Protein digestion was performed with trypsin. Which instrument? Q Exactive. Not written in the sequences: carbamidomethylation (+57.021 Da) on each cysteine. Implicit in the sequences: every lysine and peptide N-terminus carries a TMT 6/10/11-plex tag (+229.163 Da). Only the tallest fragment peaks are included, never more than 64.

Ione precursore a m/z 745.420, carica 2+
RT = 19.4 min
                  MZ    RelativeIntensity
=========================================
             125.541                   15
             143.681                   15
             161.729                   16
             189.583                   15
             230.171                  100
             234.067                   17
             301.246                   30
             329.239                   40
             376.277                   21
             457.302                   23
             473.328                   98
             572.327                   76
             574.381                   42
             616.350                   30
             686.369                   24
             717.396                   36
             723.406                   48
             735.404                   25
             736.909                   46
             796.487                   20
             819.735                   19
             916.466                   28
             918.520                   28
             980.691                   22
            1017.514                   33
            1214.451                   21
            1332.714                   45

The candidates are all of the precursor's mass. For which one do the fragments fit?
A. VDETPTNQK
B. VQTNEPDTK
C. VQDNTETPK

C fits best.

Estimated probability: 0.99
Annotated peaks: 376.277 -> y1, 473.328 -> y2, 574.381 -> y3, 918.520 -> y6, 329.239 -> b1, 457.302 -> b2, 572.327 -> b3, 686.369 -> b4, 916.466 -> b6, 1017.514 -> b7, 301.246 -> a1, 736.909 -> precursor-NH3²⁺, 230.171 -> tag ion